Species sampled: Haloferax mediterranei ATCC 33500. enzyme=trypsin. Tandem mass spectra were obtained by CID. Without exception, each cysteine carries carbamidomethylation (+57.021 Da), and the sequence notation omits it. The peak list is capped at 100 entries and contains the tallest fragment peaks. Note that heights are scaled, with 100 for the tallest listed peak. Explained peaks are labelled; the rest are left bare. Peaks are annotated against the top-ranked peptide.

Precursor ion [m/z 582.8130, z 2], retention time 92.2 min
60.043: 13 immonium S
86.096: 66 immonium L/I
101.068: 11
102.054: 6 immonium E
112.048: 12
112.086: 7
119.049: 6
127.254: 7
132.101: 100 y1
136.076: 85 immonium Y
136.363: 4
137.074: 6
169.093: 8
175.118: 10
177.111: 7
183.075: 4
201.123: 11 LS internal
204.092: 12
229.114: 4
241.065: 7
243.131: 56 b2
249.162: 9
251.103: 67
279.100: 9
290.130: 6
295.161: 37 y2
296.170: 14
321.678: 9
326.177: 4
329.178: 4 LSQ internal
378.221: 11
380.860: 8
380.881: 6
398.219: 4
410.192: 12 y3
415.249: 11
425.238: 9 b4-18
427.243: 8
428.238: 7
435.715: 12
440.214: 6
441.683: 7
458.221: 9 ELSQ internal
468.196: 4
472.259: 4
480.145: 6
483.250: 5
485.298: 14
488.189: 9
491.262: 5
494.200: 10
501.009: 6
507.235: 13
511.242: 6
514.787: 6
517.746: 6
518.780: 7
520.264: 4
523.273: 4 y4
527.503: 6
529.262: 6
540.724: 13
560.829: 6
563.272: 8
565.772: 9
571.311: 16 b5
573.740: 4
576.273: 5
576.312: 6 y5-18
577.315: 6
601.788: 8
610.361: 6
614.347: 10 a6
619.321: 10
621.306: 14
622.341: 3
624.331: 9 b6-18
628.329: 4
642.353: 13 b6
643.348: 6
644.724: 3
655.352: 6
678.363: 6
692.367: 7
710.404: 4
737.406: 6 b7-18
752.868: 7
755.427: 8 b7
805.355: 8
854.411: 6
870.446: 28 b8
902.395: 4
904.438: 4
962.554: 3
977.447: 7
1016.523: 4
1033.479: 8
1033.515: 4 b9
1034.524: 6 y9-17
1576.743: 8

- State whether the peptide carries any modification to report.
  No modifications to list.

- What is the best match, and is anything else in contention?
  1) LELSQAIDYI	90%

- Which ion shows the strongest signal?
  What appears at m/z 132.101 is y1, namely the last residue (I), charge 1+.

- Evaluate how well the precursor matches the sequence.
  The calculated value is m/z 582.8110, and the resulting error is +3.5 ppm.